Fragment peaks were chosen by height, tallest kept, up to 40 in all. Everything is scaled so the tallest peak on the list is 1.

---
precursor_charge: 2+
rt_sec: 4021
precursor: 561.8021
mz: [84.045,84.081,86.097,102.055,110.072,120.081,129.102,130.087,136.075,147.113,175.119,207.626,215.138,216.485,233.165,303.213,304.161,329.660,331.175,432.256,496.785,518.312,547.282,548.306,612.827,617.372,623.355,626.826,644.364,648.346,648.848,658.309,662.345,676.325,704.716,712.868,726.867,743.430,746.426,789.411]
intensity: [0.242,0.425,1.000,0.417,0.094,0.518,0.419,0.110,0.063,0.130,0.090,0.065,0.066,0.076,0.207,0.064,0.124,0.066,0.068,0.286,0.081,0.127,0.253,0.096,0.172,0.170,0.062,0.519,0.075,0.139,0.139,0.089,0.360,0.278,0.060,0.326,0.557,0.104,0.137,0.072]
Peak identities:
84.045,imm(E-H2O)
86.097,imm(L/I)
102.055,imm(E)
120.081,imm(F)
175.119,y1+
518.312,y4+
617.372,y5+
746.426,y6+
First choice: AGTFEVLMVR
Estimated confidence: 0.90
Calculated monoisotopic mass: 1121.5903 Da
Precursor error: -0.6 ppm
Backbone bonds with an ion: 4 of 9
Precursor neutral mass: 1121.590 Da
Order taken from the database: A1-F4, L7-V9

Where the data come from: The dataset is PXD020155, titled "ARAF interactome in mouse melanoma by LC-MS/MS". Species of origin: Mus musculus. The sample: strain: NRAS-mutated mouse melanoma cells; material: cultured melanoma cells; medium: HAM F-12 with 10% fetal bovine serum; extract: anti-ARAF immunoprecipitation, on-bead tryptic digest. Protease for the digest: trypsin. MS2 spectra: HCD, acquired on Q Exactive HF-X.